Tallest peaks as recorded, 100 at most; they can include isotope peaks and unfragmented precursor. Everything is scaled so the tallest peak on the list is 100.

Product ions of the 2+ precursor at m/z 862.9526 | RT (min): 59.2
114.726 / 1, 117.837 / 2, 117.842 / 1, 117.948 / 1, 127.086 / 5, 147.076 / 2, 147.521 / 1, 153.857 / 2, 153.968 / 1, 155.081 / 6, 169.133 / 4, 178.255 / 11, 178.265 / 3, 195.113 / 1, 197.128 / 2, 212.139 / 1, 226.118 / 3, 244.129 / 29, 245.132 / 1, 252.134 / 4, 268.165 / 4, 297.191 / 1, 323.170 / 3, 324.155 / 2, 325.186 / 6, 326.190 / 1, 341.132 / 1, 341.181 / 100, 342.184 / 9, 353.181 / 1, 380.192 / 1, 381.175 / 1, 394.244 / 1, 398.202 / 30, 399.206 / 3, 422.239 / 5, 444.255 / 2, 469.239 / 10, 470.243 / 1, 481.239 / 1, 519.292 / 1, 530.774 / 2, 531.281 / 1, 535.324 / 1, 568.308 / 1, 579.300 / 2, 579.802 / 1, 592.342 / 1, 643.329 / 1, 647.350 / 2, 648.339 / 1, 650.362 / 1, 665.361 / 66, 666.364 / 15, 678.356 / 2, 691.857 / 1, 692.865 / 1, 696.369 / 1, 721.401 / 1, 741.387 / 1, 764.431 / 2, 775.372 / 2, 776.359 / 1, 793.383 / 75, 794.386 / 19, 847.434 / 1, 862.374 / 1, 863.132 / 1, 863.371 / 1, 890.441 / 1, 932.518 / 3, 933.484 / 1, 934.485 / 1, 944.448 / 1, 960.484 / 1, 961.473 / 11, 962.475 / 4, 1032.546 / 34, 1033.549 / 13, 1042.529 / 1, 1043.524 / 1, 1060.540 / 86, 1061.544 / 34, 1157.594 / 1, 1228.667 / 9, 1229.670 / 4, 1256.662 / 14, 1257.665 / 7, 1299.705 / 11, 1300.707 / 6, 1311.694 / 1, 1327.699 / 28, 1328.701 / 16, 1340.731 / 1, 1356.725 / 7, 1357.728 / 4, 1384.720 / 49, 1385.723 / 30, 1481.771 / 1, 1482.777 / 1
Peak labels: 147.076 y1, 244.129 y2, 341.181 y3, 398.202 y4, 469.239 y5, 568.308 y6, 665.361 y7, 764.431 y8, 932.518 y10, 444.255 b4, 678.356 b6, 793.383 b7, 890.441 b8, 961.473 b9, 481.239 b9^2, 1060.540 b10, 530.774 b10^2, 1157.594 b11, 579.300 b11^2, 1256.662 b12, 1327.699 b13, 1384.720 b14, 1481.771 b15, 741.387 b15^2, 226.118 y2-H2O, 323.170 y3-H2O, 324.155 y3-NH3, 380.192 y4-H2O, 381.175 y4-NH3, 648.339 y7-NH3, 775.372 b7-H2O, 776.359 b7-NH3, 944.448 b9-NH3, 1042.529 b10-H2O, 650.362 a6, 933.484 a9, 1032.546 a10, 1228.667 a12, 1299.705 a13, 1356.725 a14, 127.086 int(GP-CO), 155.081 int(GP), 169.133 int(VP-CO), 195.113 int(PP), 197.128 int(VP), 252.134 int(GPP), 268.165 int(PAV), 325.186 int(PVAG), 422.239 int(PVAGP), 519.292 int(PVAGPP), 535.324 int(PAVPVA), 245.132 y2 iso1, 326.190 int(PVAG) iso1, 342.184 y3 iso1, 399.206 y4 iso1, 470.243 y5 iso1, 531.281 b10^2 iso1, 579.802 b11^2 iso1, 666.364 y7 iso1, 794.386 b7 iso1, 934.485 a9 iso1, 962.475 b9 iso1, 1033.549 a10 iso1, 1043.524 b10-H2O iso1, 1061.544 b10 iso1, 1229.670 a12 iso1, 1257.665 b12 iso1, 1300.707 a13 iso1, 1328.701 b13 iso1, 1357.728 a14 iso1, 1385.723 b14 iso1, 1482.777 b15 iso1
Leading candidate: SSIRSFDPAVPVAGPPQ
Estimated confidence: 0.99
Calculated monoisotopic mass: 1723.8893 Da
Error: +0.8 ppm
Backbone bonds with an ion: 12 of 16
From protein: Receptor-type tyrosine-protein phosphatase kappa (PTPRK, Q15262)
Protein positions: 529-545
Organism: Homo sapiens
Precursor neutral mass: 1723.891 Da
Residues the ladder does not order: S1-R4, S5-F6

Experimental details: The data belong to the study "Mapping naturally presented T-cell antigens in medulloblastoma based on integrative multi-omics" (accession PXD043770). Sample from Homo sapiens. The sample: material: brain tumor tissue; clinical group: medulloblastoma; extract: HLA class II immunoprecipitation (Tü39 and L243). Digestion enzyme: none used. Fragmentation was carried out by HCD, with Orbitrap Fusion Lumos as the instrument.